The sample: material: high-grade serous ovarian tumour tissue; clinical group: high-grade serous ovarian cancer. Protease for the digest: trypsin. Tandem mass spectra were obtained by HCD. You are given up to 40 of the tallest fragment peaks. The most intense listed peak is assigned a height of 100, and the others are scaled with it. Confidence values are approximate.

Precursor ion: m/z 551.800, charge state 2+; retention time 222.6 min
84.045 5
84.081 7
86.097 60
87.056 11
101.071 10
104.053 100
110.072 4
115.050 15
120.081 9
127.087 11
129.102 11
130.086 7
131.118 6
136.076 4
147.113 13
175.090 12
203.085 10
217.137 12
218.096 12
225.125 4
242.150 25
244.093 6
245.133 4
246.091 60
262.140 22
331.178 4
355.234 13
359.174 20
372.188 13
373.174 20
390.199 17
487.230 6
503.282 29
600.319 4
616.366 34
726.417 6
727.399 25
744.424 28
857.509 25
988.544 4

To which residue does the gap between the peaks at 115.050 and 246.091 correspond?
Difference 131.041, in line with methionine (M) (residue mass 131.040).

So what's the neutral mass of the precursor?
M = (m/z − 1.00728) × 2 = 1101.585 Da.

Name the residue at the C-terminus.
Lysine, K.

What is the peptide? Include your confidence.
{"[+43.0058]-AMLQLLQDK": "99%"}

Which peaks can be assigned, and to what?
- y1 +K, 147.113
- y2 +D, 262.140
- y3 +Q, 390.199
- y4 +L, 503.282
- y5 +L, 616.366
- y6 +Q, 744.424
- y7 +L, 857.509
- y8 +M, 988.544
- b1 +[+43.0058]-A, 115.050
- b2 +M, 246.091
- b3 +L, 359.174
- b4 +Q, 487.230
- b5 +L, 600.319
- y1-H2O, 129.102
- y1-NH3, 130.086
- y3-H2O, 372.188
- y3-NH3, 373.174
- y6-H2O, 726.417
- y6-NH3, 727.399
- a1, 87.056
- a2, 218.096
- a3, 331.178
- int. ML-CO, 217.137
- int. LQ, 242.150
- int. QD, 244.093
- int. ML, 245.133
- int. LQL, 355.234
- imm Q-NH3, 84.045
- imm K-NH3, 84.081
- imm L/I, 86.097
- imm Q, 101.071
- imm M, 104.053

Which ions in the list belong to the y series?
y1, y2, y3, y4, y5, y6, y7 and y8.

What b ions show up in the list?
b1, b2, b3, b4 and b5.